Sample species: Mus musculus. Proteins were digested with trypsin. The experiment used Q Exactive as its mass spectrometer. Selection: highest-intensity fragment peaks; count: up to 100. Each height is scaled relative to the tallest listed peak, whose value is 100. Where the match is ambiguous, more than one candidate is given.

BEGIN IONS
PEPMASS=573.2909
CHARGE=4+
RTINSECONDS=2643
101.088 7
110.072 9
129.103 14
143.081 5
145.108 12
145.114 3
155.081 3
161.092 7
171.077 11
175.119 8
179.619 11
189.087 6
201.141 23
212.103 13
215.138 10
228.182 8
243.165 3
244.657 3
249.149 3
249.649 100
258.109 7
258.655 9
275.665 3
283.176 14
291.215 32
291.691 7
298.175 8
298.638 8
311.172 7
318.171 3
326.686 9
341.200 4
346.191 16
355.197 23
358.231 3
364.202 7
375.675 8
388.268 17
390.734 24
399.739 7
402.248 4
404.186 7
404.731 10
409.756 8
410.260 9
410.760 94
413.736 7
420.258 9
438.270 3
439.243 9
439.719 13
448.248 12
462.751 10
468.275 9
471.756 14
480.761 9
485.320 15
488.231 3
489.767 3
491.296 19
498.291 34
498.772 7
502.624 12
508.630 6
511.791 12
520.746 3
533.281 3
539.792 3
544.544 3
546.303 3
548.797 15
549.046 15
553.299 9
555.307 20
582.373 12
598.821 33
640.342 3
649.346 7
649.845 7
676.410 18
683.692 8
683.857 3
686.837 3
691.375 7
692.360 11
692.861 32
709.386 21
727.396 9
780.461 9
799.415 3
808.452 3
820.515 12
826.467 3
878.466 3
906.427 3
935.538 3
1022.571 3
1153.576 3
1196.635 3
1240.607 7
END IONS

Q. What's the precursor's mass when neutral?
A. Neutral mass: 2289.134 Da; formula: (m/z − 1.00728) × 4.

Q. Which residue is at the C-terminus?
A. That is lysine (K).

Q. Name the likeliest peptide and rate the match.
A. (itraq4)-GRAS(ph)PGGVSTSSSDGK(itraq4)AEK(itraq4) (prob. 0.99)

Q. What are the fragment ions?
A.
145.108: whole tag
155.081: int PG
161.092: int ST-CO
171.077: int ST-H2O
179.619: b2²⁺
189.087: int ST
212.103: int PGG
215.138: b3²⁺
249.649: b4-H3PO4²⁺
291.215: y1
298.175: b5-H3PO4²⁺
298.638: b4²⁺
311.172: int PGGV
326.686: b6-H3PO4²⁺
355.197: b7-H3PO4²⁺
358.231: b2
375.675: b6²⁺
402.248: y2-H2O
404.186: b7²⁺
404.731: b8-H3PO4²⁺
410.760: y5²⁺
420.258: y2
448.248: b9-H3PO4²⁺
468.275: y6²⁺
488.231: b9-H2O²⁺
491.296: y3
498.291: b4-H3PO4
498.772: b10-H3PO4²⁺
511.791: y7²⁺
533.281: y14³⁺
546.303: y8-H2O²⁺
548.797: precursor-H3PO4⁴⁺
549.046: precursor-H3PO4⁴⁺ M+1
555.307: y8²⁺
598.821: y9²⁺
640.342: y10-H2O²⁺
649.346: y10²⁺
649.845: y10²⁺ M+1
683.857: y11-H2O²⁺
686.837: b14-H3PO4²⁺
692.861: y11²⁺
709.386: b7-H3PO4
799.415: y14²⁺
808.452: b8-H3PO4
820.515: y5
906.427: b8
935.538: y6
1022.571: y7
1196.635: y9

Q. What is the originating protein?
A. Atrophin-1 (Atn1, O35126), residues 31 to 49.

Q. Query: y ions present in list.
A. y1, y2, y3, y5, y6, y7, y8, y9, y10, y11 and y14.

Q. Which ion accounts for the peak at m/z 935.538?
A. The ion observed at m/z 935.538 is y6. It represents the last 6 residues (DGKAEK), charge 1+.